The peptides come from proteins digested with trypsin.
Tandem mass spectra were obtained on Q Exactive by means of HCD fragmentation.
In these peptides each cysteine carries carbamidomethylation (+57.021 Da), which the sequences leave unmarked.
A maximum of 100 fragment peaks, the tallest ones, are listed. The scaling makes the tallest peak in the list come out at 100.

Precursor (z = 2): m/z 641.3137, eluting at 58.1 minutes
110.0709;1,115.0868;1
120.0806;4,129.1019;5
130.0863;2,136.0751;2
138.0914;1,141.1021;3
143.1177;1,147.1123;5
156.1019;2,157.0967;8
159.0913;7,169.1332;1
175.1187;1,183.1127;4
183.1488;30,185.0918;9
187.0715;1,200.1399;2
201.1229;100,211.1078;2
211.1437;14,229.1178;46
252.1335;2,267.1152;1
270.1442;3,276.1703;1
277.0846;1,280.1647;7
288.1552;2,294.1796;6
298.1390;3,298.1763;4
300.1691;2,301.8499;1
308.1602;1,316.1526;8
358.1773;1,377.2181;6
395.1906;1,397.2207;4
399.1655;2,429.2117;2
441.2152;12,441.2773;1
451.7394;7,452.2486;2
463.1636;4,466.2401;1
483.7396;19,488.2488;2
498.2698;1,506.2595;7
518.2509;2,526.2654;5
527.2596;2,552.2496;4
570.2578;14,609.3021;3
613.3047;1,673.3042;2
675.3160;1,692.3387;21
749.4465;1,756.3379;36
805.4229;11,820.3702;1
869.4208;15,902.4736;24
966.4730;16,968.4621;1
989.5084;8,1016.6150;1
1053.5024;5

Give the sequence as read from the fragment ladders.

The 2+ precursor ion, m/z 641.3137, has neutral mass 1280.613 Da.

y ions in order from the C-terminus, measured from water plus a proton (19.018):
y1 147.1123: +128.0945 = K
y2 294.1796: +147.0673 = F
y3 441.2152: +147.0356 = M(+15.99)
y4 570.2578: +129.0426 = E
y5 756.3379: +186.0801 = W
y6 869.4208: +113.0829 = L/I
y7 966.4730: +97.0522 = P
y8 1053.5024: +87.0294 = S
Interval from the last y ion to the full peptide (MH+): 228.12 = a gap, perhaps D + L/I, or E + V

b series, N-terminal end first, starting from the mass of a proton (1.007):
b2 229.1178: +228.1105 = a gap, perhaps D + L/I, or E + V, or M + P
b3 316.1526: +87.0348 = S

These steps get as far as {228.1105}SPLWEM(+15.99)FK, leaving the gaps open. Mass does not tell L from I, so L stands for either.

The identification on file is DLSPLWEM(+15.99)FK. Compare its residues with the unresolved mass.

DL weighs 228.111, for the gap of 228.1105.
The peptide's calculated mass is 1280.611 Da.

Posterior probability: 0.98
Interpreted peaks: {"147.1123": "y1", "294.1796": "y2", "441.2152": "y3", "570.2578": "y4", "756.3379": "y5", "869.4208": "y6", "966.4730": "y7", "483.7396": "y7++", "1053.5024": "y8", "527.2596": "y8++", "229.1178": "b2", "316.1526": "b3", "129.1019": "y1-H2O", "130.0863": "y1-NH3", "276.1703": "y2-H2O", "377.2181": "y3-CH4SO", "506.2595": "y4-CH4SO", "552.2496": "y4-H2O", "692.3387": "y5-CH4SO", "805.4229": "y6-CH4SO", "902.4736": "y7-CH4SO", "451.7394": "y7-CH4SO++", "989.5084": "y8-CH4SO", "518.2509": "y8-H2O++", "211.1078": "b2-H2O", "298.1390": "b3-H2O", "395.1906": "b4-H2O", "201.1229": "a2", "288.1552": "a3", "157.0967": "internal SP-CO", "183.1488": "internal PL-CO", "185.0918": "internal SP", "211.1437": "internal PL", "277.0846": "internal EM(+15.99)", "280.1647": "internal LSP-H2O", "298.1763": "internal LSP", "300.1691": "internal LW", "397.2207": "internal PLW", "429.2117": "internal LWE", "463.1636": "internal WEM(+15.99)", "526.2654": "internal PLWE", "673.3042": "internal PLWEM(+15.99)", "820.3702": "internal PLWEM(+15.99)F", "120.0806": "imm. F", "159.0913": "imm. W"}